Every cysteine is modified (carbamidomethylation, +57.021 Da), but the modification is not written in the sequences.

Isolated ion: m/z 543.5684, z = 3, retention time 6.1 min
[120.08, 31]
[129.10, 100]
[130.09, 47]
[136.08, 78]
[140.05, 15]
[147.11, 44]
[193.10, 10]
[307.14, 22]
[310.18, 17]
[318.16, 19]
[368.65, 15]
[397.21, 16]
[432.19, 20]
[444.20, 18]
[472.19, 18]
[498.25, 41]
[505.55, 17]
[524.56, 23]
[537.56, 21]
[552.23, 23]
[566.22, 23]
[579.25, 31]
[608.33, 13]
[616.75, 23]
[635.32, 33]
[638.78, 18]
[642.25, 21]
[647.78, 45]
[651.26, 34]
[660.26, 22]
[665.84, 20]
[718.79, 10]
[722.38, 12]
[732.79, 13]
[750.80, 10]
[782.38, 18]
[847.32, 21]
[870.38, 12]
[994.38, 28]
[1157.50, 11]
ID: GGGYHSCQFHTSYK
Posterior probability: 0.99
Mods: only the fixed ones; Chemical formula: C71H97N21O22S; Monoisotopic mass: 1627.6838 Da; Precursor mass error: -0.2 ppm; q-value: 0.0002; Neutral mass: 1627.683 Da; Order not shown by the fragments: G3-Y4, S6-Q8
Peak annotations:
120.08: imm(F)
129.10: y1-H2O
130.09: y1-NH3
136.08: imm(Y)
147.11: y1
310.18: y2
318.16: y5²⁺
397.21: y3
444.20: a5
472.19: b5
498.25: y4
505.55: y12³⁺
524.56: y13³⁺
537.56: p-H2O³⁺
566.22: b10²⁺
579.25: y9²⁺
616.75: b11²⁺
635.32: y5
638.78: y10-H2O²⁺
647.78: y10²⁺
651.26: b12-H2O²⁺
660.26: b12²⁺
732.79: b13-H2O²⁺
782.38: y6
847.32: b8
994.38: b9
1157.50: y9

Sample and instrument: Proteolytic enzyme: trypsin. The method of fragmentation was HCD.